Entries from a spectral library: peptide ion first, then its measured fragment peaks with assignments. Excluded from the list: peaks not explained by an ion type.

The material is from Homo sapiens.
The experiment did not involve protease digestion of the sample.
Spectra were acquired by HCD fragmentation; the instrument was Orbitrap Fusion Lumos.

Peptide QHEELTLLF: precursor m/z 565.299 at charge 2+
110.071 2 imm(H)
120.081 41 imm(F)
166.086 72 y1
187.144 4 internal LT-CO
199.180 5 internal LL-CO
215.139 5 internal LT
227.176 6 internal LL
248.113 4 b2-H2O
249.098 6 b2-NH3
266.125 7 b2
267.108 3 internal HE
279.170 41 y2
360.669 16 b6-H2O++
369.674 4 b6++
378.140 6 b3-NH3
395.168 6 b3
396.153 3 internal HEE
417.211 7 b7-H2O++
426.217 2 b7++
506.199 5 b4-H2O
507.182 11 b4-NH3
509.236 4 internal HEEL
524.211 9 b4
609.297 3 a5
619.283 8 b5-H2O
620.267 9 b5-NH3
637.294 22 b5
710.347 2 a6
720.331 88 b6-H2O
738.342 67 b6
823.432 15 a7
833.415 100 b7-H2O
851.426 93 b7
936.512 4 a8
946.497 9 b8-H2O
964.509 19 b8
Confidence in the match: near certain, 99%

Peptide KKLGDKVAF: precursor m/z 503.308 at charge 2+
120.081 64 imm(F)
166.086 53 y1
237.124 68 y2
257.197 23 b2
376.245 23 b7-H2O++
385.250 22 b7++
412.255 22 b8-NH3++
420.769 94 b8++
439.260 42 y8++
494.799 69 p-NH3++
636.336 45 y6
749.419 100 y7
769.494 60 b7
877.514 82 y8
Confidence in the match: near certain, 99%

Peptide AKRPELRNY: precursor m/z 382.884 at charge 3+
112.087 2 imm(R-NH3)
136.076 22 imm(Y)
178.624 4 b3++
182.081 5 y1
254.161 3 internal RP
285.203 4 internal KR
356.241 3 b3
376.881 2 p-H2O+++
396.206 6 y6++
417.750 3 b7-NH3++
426.264 5 b7++
452.224 7 y3
465.251 3 y7-H2O++
465.743 7 y7-NH3++
474.256 51 y7++
483.285 11 b8++
483.782 11 b8++ M+1
496.288 2 internal RPEL
511.299 5 internal KRPE
529.300 4 y8-H2O++
529.792 20 y8-NH3++
538.304 100 y8++
565.310 21 y4
582.336 5 b5
676.341 4 y5-H2O
694.353 7 y5
774.382 2 y6-NH3
791.405 31 y6
Confidence in the match: near certain, 99%

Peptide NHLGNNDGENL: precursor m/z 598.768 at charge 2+
110.071 13 imm(H)
132.102 16 y1
159.077 9 internal GE-CO
187.071 24 internal GE
226.083 7 internal EN-H2O
228.134 14 y2-H2O
229.118 32 y2-NH3
244.093 9 internal EN
246.144 28 y2
251.150 9 internal HL
252.109 27 b2
301.114 13 internal GEN
302.099 11 internal DGE
365.192 39 b3
524.708 15 b10-NH3++
536.258 14 b5
650.302 21 b6
748.300 19 b7-NH3
765.326 27 b7
805.324 11 b8-NH3
822.351 42 b8
923.395 15 a9
933.380 8 b9-H2O
934.367 23 b9-NH3
951.390 100 b9
1048.410 15 b10-NH3
1065.434 36 b10
Confidence in the match: near certain, 99%